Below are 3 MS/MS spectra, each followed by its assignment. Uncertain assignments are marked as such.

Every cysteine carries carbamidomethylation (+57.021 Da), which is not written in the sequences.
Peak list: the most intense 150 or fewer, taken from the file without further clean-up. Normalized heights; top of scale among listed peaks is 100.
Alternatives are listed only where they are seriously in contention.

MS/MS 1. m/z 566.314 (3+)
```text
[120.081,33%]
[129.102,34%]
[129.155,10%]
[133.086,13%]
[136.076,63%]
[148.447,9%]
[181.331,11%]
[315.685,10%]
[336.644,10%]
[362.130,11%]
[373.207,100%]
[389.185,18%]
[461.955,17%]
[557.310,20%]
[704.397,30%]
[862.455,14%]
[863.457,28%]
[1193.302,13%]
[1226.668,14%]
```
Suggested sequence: KIPAGYYSLFAIPEK, 60%; else other, 40%
Peak labels: 373.207: y3; 704.397: y6; 315.685: b6²⁺; 129.102: y1-H2O; 862.455: b8-H2O; 389.185: int(PAGY); 120.081: imm(F); 136.076: imm(Y)

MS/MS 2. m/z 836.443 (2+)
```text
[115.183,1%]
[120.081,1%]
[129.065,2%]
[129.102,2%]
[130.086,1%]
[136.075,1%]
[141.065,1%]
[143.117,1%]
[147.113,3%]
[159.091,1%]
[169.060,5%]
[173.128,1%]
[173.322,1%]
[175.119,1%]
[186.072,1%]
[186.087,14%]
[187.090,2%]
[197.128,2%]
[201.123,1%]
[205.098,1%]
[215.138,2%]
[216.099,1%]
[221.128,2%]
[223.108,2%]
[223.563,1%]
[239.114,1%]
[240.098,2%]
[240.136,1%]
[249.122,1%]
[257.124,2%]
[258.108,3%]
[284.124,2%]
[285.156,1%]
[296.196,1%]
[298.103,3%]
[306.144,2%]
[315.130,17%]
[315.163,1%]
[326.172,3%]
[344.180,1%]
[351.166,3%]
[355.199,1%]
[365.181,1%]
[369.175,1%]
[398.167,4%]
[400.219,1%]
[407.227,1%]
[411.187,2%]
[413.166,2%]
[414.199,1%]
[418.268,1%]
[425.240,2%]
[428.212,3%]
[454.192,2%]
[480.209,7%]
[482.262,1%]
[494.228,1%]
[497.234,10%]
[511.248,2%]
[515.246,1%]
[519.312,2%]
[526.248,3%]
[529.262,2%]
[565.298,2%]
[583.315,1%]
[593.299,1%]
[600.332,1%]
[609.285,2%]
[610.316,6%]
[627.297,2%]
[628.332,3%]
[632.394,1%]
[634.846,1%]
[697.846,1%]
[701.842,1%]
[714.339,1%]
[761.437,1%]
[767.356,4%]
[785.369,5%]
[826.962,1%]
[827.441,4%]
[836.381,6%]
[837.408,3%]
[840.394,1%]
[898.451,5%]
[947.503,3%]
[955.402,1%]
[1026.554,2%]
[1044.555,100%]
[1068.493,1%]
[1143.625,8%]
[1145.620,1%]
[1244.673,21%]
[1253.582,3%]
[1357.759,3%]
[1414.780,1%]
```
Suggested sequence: GQEITVPGEEITSAIK, 99%
Peak labels: 147.113: y1; 418.268: y4; 519.312: y5; 632.394: y6; 761.437: y7; 947.503: y9; 1044.555: y10; 1143.625: y11; 1244.673: y12; 1357.759: y13; 186.087: b2; 315.130: b3; 428.212: b4; 529.262: b5; 628.332: b6; 129.102: y1-H2O; 130.086: y1-NH3; 1026.554: y10-H2O; 169.060: b2-NH3; 298.103: b3-NH3; 411.187: b4-NH3; 511.248: b5-H2O; 610.316: b6-H2O; 400.219: a4; 600.332: a6; 827.441: p-H2O²⁺; 173.128: int(TV-CO); 197.128: int(VP); 201.123: int(TV); 215.138: int(IT); 240.098: int(QE-H2O); 258.108: int(QE); 284.124: int(PGE); 326.172: int(EIT-H2O); 344.180: int(EIT); 355.199: int(TVPG); 413.166: int(PGEE); 526.248: int(PGEEI); 627.297: int(PGEEIT); 187.090: b2 isotope

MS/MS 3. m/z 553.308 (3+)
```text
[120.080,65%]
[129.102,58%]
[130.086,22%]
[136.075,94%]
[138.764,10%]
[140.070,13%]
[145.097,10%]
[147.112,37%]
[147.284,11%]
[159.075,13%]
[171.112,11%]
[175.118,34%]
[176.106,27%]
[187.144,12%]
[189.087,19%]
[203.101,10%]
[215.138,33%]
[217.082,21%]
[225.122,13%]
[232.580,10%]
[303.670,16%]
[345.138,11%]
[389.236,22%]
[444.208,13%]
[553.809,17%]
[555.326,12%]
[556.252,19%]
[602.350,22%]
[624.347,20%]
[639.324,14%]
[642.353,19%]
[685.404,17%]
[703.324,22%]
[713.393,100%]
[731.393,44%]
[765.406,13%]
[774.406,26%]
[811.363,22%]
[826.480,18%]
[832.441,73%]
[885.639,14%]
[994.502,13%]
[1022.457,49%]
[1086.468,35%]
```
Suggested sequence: TRPVTSALTENVIEK, 99%
Peak labels: 147.112: y1; 389.236: y3; 602.350: y5; 731.393: y6; 832.441: y7; 555.326: b5; 642.353: b6; 713.393: b7; 826.480: b8; 129.102: y1-H2O; 130.086: y1-NH3; 624.347: b6-H2O; 345.138: int(TEN); 444.208: int(TENV)

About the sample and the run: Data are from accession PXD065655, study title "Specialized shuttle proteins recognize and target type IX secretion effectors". Sample: Flavobacterium johnsoniae. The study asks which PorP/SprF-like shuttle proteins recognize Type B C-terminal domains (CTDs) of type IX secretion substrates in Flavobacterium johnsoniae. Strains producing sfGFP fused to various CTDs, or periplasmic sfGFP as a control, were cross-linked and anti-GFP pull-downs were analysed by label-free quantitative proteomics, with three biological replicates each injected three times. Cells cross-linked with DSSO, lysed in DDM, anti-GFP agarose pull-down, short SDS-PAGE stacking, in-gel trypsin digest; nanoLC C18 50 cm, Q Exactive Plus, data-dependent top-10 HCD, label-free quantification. Enzyme: trypsin. The instrument used was Q Exactive Plus. Note that fragments of known charge are reported as if singly charged.